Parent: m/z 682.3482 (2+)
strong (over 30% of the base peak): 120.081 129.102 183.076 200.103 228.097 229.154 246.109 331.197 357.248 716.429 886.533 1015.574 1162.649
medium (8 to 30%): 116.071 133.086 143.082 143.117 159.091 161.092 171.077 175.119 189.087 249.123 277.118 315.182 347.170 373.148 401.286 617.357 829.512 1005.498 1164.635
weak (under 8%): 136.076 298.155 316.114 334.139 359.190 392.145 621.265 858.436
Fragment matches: 229.154 (y2), 357.248 (y3), 858.436 (y7), 1005.498 (y8), 189.087 (b2), 246.109 (b3), 359.190 (b4), 171.077 (b2-H2O), 228.097 (b3-H2O), 161.092 (a2), 331.197 (a4), 316.114 (int(EDA)), 373.148 (int(DAW)), 392.145 (int(FED)), 120.081 (imm. F), 159.091 (imm. W)
Rank 1: STGLFEDAWKPL
Confidence in the match: secure
Molecular formula: C64H94N14O19
Mass error: -0.1 ppm
Explained intensity: 40%
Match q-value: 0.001
Observed mass: 1362.682 Da
Residues the ladder does not order: S1-T2, E6-W9, P11-L12

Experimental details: Peptides were produced with trypsin as the protease. Which instrument and fragmentation? Q Exactive HF and HCD.